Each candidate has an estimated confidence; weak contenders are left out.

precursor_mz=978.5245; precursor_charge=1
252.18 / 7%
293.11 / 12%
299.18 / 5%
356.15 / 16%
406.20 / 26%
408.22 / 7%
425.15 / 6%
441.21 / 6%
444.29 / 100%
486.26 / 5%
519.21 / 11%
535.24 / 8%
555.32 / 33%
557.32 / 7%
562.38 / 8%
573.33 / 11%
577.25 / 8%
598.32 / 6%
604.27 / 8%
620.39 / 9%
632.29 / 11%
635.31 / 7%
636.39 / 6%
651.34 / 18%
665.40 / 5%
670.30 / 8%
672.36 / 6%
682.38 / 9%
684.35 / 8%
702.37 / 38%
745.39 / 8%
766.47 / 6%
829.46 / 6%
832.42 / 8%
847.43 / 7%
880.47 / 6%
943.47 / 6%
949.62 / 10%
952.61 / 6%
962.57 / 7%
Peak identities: 444.29 y(4); 573.33 y(5); 702.37 y(6); 406.20 b(3); 535.24 b(4); 632.29 b(5); 745.39 b(6); 832.42 b(7); 555.32 y(5)-H2O; 684.35 y(6)-H2O; 847.43 y(7)-H2O; 293.11 int YE; 356.15 int EEP; 519.21 int YEEP
Leading candidate: LYEEPLSK [99%]
Mass error: +10.5 ppm; Intensity explained: 61%; Bond coverage: 6 of 7; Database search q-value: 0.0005; Residues whose order the peaks leave open: L1-Y2

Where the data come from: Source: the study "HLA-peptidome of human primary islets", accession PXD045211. Source organism: Homo sapiens. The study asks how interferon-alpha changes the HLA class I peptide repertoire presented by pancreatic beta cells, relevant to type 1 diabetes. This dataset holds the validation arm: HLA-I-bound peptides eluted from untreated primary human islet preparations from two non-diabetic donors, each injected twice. Recorded for this sample: material: pancreatic islets; clinical group: non-diabetic donor; treatment: none (untreated); extract: HLA class I-bound peptides (W6/32 immunoprecipitation). Data were acquired on peptides that had not been treated with a protease. Instrument of acquisition: timsTOF SCP.